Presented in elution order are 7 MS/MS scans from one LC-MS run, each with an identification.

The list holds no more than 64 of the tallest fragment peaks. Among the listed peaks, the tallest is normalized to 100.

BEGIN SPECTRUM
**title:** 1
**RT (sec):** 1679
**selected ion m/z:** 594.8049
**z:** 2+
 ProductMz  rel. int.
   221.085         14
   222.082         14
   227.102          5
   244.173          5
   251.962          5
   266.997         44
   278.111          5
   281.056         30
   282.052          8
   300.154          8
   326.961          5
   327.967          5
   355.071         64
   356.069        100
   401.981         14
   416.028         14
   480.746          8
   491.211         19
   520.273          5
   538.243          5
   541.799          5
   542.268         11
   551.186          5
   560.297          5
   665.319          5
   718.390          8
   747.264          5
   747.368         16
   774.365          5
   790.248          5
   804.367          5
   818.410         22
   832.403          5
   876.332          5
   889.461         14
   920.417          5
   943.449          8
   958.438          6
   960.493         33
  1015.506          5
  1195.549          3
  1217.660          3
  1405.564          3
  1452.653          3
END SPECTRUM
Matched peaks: y6 747.368; y7 818.410; y8 889.461; y9 960.493; y9(2+) 480.746; b3 300.154; y9-NH3 943.449
Putative peptide: DIAAASMRPEK, good
Precursor error: -1.4 ppm | Intensity explained: 19% | Bonds covered: 4 of 10

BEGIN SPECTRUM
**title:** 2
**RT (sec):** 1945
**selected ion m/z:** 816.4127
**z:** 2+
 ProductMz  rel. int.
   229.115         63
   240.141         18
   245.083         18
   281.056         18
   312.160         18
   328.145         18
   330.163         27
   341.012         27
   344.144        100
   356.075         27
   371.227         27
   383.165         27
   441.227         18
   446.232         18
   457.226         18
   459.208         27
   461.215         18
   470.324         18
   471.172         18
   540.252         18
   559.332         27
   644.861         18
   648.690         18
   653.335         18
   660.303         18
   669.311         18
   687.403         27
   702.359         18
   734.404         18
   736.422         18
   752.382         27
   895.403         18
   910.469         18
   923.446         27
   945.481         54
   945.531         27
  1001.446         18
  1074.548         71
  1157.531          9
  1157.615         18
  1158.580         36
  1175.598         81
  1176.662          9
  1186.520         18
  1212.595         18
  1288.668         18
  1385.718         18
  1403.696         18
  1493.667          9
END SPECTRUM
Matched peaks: y4 446.232; y6 687.403; y9 1074.548; y10 1175.598; y11 1288.668; y12 1403.696; y12(2+) 702.359; b2 229.115; b3 344.144; b4 457.226; y10-NH3 1158.580; y12-H2O 1385.718; b6-H2O 669.311; DLT internal 330.163; EKL internal 371.227; EDLT internal 459.208
Putative peptide: VEDLTEEEKLNNAK, good
Precursor error: +3.6 ppm | Intensity explained: 47% | Bonds covered: 6 of 13

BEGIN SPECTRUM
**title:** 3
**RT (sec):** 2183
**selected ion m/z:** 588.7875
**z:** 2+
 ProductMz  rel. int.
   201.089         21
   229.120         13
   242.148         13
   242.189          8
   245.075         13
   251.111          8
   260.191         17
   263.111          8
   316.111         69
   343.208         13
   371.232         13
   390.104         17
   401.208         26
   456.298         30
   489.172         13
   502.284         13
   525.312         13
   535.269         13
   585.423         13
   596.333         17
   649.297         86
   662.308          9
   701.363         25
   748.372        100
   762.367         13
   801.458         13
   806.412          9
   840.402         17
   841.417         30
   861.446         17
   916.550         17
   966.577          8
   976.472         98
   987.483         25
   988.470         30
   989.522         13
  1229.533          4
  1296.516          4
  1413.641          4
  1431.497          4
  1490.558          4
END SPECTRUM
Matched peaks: y5 649.297; y6 748.372; y7 861.446; y8 976.472; b2 201.089; b3 316.111; DI internal 229.120; ED internal 245.075; NC[Carbamidomethyl]D internal 390.104; VNC[Carbamidomethyl]D internal 489.172
Putative peptide: AEDIVNC[Carbamidomethyl]DLK, good
Precursor error: +9.5 ppm | Intensity explained: 51% | Bonds covered: 4 of 9

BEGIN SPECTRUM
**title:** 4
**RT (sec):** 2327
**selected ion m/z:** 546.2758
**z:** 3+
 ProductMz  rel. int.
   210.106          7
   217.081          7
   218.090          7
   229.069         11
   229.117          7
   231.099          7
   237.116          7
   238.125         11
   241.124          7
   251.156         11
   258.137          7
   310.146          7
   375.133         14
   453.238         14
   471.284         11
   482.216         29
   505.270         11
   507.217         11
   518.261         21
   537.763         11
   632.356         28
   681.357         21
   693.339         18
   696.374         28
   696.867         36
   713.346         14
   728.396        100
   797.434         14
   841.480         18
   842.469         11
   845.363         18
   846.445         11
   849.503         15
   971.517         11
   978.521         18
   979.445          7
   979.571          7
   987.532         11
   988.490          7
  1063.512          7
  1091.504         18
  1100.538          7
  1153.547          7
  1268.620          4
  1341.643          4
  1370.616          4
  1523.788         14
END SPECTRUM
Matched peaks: y4 518.261; y6 728.396; y7 841.480; y8 978.521; y12(2+) 696.374; b3 375.133
Putative peptide: NMEGVQHLPLNQEK, good
Precursor error: +1.0 ppm | Intensity explained: 30% | Bonds covered: 6 of 13

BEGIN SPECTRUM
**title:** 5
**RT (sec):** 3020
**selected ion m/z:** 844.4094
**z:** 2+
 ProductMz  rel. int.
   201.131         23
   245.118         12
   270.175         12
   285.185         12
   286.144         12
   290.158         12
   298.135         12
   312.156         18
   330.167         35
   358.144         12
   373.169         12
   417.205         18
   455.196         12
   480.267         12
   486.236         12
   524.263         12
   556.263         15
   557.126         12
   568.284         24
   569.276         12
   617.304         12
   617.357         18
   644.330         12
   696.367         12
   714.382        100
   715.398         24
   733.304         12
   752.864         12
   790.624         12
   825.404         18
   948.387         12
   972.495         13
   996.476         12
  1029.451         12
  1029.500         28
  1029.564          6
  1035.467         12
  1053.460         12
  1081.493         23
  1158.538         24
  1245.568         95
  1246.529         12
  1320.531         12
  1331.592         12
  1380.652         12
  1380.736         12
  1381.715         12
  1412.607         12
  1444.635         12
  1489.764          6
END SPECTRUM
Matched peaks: y6 714.382; y9 1029.500; y10 1158.538; y11 1245.568; b3 330.167; b3-H2O 312.156; PEM internal 358.144; PPEM internal 455.196; PPEML internal 568.284
Putative peptide: ITDISEGEEPPEMLK, good
Precursor error: +1.2 ppm | Intensity explained: 40% | Bonds covered: 5 of 14 | From protein: Macrophage-capping protein (LOC110531827, A0A8C7P5M9)

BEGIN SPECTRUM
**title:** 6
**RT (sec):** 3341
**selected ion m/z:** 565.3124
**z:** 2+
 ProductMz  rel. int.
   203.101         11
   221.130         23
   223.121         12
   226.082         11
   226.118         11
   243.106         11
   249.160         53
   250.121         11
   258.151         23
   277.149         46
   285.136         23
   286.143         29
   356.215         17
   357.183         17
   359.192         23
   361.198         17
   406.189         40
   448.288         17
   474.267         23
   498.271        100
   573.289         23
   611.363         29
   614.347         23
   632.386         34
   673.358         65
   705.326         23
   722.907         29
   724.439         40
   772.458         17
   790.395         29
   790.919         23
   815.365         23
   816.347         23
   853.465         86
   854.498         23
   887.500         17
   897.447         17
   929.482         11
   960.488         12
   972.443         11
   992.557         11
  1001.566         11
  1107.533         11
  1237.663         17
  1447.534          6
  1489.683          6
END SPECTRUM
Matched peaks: y4 498.271; y5 611.363; y6 724.439; y7 853.465; b2 277.149; b3 406.189; b5-H2O 614.347; a2 249.160; IEL internal 356.215
Putative peptide: YIELLPPER, good
Precursor error: -6.8 ppm | Intensity explained: 38% | Bonds covered: 4 of 8

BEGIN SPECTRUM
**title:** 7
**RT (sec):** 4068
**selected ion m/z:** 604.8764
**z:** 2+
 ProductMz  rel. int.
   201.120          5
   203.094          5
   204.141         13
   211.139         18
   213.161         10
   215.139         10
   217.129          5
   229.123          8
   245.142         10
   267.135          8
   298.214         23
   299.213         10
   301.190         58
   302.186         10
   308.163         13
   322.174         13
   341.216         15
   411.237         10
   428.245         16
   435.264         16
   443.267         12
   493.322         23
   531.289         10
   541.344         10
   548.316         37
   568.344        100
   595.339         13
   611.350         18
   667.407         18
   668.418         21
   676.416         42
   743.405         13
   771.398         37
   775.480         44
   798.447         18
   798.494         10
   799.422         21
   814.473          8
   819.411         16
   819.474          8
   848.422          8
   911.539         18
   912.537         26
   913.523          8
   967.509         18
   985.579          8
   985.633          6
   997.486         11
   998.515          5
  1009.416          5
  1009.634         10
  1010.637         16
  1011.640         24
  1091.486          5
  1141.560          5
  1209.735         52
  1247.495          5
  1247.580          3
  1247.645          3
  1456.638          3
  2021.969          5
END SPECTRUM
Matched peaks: y3 301.190; y6 568.344; y7 667.407; y8 798.447; y9 911.539; b3 298.214; VVLM internal 443.267
Putative peptide: VVVLMVPGLPGK, good
Precursor error: +1.6 ppm | Intensity explained: 25% | Bonds covered: 5 of 11

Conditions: The material is from Oncorhynchus mykiss. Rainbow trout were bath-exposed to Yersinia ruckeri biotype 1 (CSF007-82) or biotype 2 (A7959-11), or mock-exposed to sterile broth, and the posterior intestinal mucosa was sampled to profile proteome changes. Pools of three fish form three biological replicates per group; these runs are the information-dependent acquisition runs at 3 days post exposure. Sample details: material: posterior intestinal mucosa; treatment: Yersinia ruckeri biotype 1 (CSF007-82) bath exposure; time: 3 days post exposure; extract: FASP tryptic digest. Protein cleavage by trypsin. The data come from TripleTOF 5600.